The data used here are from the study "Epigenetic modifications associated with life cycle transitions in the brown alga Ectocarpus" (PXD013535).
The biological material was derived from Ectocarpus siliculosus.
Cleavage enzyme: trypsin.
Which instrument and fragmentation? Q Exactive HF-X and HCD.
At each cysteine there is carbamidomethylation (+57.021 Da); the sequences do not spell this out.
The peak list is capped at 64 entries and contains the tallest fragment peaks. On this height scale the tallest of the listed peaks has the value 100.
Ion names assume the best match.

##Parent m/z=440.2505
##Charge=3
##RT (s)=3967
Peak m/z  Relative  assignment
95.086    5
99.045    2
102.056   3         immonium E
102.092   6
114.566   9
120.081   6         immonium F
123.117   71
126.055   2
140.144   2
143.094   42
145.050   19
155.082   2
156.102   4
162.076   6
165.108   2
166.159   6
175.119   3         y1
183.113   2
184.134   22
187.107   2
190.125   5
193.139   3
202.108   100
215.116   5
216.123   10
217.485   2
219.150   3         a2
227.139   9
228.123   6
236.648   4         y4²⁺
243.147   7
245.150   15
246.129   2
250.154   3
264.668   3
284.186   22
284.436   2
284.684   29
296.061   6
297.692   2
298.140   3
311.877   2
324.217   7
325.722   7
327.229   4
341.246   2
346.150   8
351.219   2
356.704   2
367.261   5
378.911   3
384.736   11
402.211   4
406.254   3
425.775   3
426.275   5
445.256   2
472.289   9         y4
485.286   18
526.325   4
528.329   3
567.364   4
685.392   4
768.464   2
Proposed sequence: FVSLIASEPSIR
Reliability: low